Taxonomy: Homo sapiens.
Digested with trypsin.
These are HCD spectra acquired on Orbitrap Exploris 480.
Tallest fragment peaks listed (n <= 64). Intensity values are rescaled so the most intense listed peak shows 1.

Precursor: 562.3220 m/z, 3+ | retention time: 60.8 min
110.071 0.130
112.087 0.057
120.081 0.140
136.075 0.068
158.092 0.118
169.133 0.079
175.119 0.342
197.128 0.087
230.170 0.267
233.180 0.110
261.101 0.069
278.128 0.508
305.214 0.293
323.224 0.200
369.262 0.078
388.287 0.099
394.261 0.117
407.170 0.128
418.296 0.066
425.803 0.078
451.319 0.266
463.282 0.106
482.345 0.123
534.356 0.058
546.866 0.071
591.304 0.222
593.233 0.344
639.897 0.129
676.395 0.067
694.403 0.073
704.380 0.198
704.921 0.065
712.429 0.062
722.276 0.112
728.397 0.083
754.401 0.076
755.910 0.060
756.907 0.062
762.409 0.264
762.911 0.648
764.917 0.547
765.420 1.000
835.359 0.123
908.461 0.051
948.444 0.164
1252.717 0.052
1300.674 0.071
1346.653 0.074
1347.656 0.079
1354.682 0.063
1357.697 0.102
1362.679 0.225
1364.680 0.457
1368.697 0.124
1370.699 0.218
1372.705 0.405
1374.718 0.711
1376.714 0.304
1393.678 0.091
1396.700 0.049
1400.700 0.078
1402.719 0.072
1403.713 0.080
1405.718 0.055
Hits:
- [+304.2071]-K[+304.2071]LLEGEECR | 0.99
Precursor mass error: -2.0 ppm; Matched intensity: 24%; Backbone bonds with an ion: 7 of 8; Observed mass: 1683.944 Da
Peaks accounted for:
y1	175.12
y2	278.13
y3	407.17
y5	593.23
y6	722.28
y7	835.36
y8	948.44
b1^2	369.26
b2^2	425.80
b3^2	482.35
b4^2	546.87
b6^2	639.90
y1-NH3	158.09
y2-NH3	261.10
immonium R-NH3	112.09
whole tag	305.21